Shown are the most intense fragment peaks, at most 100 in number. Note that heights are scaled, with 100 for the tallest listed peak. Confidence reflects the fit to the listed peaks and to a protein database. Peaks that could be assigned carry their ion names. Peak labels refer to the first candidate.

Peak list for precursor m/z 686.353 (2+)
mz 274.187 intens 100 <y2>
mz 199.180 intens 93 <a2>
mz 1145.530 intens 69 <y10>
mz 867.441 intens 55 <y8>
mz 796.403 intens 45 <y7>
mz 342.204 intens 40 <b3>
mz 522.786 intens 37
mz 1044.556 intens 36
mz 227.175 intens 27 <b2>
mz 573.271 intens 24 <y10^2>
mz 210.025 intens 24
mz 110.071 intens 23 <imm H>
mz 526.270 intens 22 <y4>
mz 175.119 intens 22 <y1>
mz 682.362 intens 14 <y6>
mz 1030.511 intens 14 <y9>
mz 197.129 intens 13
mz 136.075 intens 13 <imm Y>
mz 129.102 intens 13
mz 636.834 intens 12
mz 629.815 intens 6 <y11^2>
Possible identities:
1) ILDYANGVHDVR, 99%
PTMs: none | Elemental formula: C60H94N18O19 | Monoisotopic mass: 1370.6943 Da | Explained intensity: 81% | From protein: Poly(A) polymerase I (pcnB, Q88DX1) | Protein positions: 172-183 | Taxon: Pseudomonas putida | Precursor neutral mass: 1370.691 Da | Order taken from the database: G7-V8, H9-D10

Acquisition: In terms of species, the sample is from Pseudomonas putida KT2440. Sample conditions: strain: PaW85 (KT2440 isogenic); material: whole cells; genotype: wild type; medium: M9 glucose + casamino acids; time: mid-log phase. Digestion of the proteins employed trypsin. The measurements were made on LTQ Orbitrap XL.